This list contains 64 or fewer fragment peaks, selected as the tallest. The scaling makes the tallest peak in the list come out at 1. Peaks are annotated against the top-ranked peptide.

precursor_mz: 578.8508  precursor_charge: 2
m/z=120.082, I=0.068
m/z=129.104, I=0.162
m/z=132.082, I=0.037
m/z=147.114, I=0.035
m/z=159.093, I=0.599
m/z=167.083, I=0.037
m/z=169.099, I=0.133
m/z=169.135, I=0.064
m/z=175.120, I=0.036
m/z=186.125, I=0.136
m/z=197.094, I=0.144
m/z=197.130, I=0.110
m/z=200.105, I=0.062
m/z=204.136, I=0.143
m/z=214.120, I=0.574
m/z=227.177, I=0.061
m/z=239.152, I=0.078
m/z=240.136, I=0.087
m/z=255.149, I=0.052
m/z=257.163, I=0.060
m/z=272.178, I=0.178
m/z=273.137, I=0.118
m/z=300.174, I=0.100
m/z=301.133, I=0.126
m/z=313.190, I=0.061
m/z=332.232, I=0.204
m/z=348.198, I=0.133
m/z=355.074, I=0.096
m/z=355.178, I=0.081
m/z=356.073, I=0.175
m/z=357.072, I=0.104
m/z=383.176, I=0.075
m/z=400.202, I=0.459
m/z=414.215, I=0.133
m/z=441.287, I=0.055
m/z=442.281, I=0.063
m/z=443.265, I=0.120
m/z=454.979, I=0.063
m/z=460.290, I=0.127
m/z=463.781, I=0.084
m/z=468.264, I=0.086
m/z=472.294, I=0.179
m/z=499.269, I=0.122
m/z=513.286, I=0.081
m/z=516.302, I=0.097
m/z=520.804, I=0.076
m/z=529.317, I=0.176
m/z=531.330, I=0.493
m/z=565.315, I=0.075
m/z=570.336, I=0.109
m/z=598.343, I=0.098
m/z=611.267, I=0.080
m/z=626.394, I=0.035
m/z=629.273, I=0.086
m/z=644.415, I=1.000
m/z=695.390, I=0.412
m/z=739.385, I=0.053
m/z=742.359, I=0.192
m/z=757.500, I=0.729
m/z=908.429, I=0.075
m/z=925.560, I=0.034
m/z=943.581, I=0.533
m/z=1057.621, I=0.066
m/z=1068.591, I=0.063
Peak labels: 147.114 [y1]; 204.136 [y2]; 332.232 [y3]; 460.290 [y4]; 531.330 [y5]; 644.415 [y6]; 757.500 [y7]; 943.581 [y8]; 472.294 [y8(2+)]; 1057.621 [y9]; 529.317 [y9(2+)]; 214.120 [b2]; 400.202 [b3]; 513.286 [b4]; 129.104 [y1-H2O]; 442.281 [y4-H2O]; 443.265 [y4-NH3]; 463.781 [y8-NH3(2+)]; 520.804 [y9-NH3(2+)]; 197.094 [b2-NH3]; 383.176 [b3-NH3]; 186.125 [a2]; 570.336 [precursor-NH3(2+)]; 200.105 [internal AQ]; 227.177 [internal LL]; 257.163 [internal QK]; 272.178 [internal WL-CO]; 273.137 [internal NW-CO]; 300.174 [internal WL]; 301.133 [internal NW]; 313.190 [internal LAQ]; 414.215 [internal NWL]; 441.287 [internal LAQK]; 159.093 [imm(W)]
Assignment: VNWLLAQKGK - confident, 99%
Modified residues: none
Chemical formula: C54H89N15O13
Theoretical neutral mass: 1155.6764 Da
Cleavages seen: 9 of 9
Observed mass: 1155.687 Da
Order not fixed by the main ion series: none

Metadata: Sample source (organism): Homo sapiens. Precursor fragmentation: HCD.